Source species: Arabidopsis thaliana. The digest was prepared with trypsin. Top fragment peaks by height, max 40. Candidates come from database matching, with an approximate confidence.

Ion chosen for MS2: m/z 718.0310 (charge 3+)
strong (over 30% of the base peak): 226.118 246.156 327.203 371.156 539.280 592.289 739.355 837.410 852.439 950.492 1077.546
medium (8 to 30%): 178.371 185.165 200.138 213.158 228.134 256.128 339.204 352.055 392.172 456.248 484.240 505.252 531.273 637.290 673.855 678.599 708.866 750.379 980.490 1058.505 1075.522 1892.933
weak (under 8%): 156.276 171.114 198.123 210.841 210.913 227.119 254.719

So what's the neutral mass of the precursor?
Neutral mass: 2151.071 Da; formula: (m/z − 1.00728) × 3.

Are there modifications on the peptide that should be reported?
Affirmative: carbamidomethylation on C16.

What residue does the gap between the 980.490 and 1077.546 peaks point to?
Gap: 97.056 | Match: proline (P) | Residue mass: 97.053

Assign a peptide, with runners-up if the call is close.
VLNIFEEETPQIFSLC[Carbamidomethyl]GR
Estimated confidence: 99%

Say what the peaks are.
y3 at 392.172; y4 at 505.252; y5 at 592.289; y6 at 739.355; y7 at 852.439; y8 at 980.490; y9 at 1077.546; y9++ at 539.280; b2 at 213.158; b3 at 327.203; b9 at 1075.522; b9-NH3 at 1058.505; a2 at 185.165; internal-PQ-CO at 198.123; internal-LN-CO at 200.138; internal-PQ at 226.118; internal-LN at 228.134; internal-PQI at 339.204; internal-PQ M+1 at 227.119

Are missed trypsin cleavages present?
Zero missed sites.

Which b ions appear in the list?
b2, b3 and b9.

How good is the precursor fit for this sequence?
Calculated m/z: 718.0296; error: +1.9 ppm.